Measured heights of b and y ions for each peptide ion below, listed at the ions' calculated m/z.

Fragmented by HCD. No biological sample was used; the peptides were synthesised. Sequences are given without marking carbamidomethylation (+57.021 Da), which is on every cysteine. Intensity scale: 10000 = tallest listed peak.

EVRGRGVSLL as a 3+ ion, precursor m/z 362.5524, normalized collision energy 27
841.464  336 (b8)
754.432  22 (b7)
477.778  4070 (b9 2+)
421.236  10000 (b8 2+)
385.219  45 (b3)
377.720  379 (b7 2+)
328.185  216 (b6 2+)
299.675  112 (b5 2+)
245.186  90 (y2)
229.118  40 (b2)
132.102  3677 (y1)

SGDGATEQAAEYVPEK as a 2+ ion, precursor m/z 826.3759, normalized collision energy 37
1264.606  156 (y11)
1163.558  105 (y10)
1034.515  148 (y9)
906.457  337 (y8)
888.369  53 (b10)
835.420  309 (y7)
817.332  79 (b9)
764.383  223 (y6)
746.295  73 (b8)
635.340  321 (y5)
618.237  111 (b7)
472.277  1051 (y4)
388.146  524 (b5)
373.208  10000 (y3)
317.109  576 (b4)
276.155  1075 (y2)
260.088  785 (b3)
147.113  1349 (y1)
145.061  779 (b2)

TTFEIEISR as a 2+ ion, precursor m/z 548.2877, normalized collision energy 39
994.520  656 (y8)
893.473  10000 (y7)
746.404  8276 (y6)
617.362  9839 (y5)
504.278  5137 (y4)
479.214  201 (b4)
375.235  3435 (y3)
350.171  137 (b3)
262.151  1671 (y2)
203.103  2910 (b2)
175.119  1818 (y1)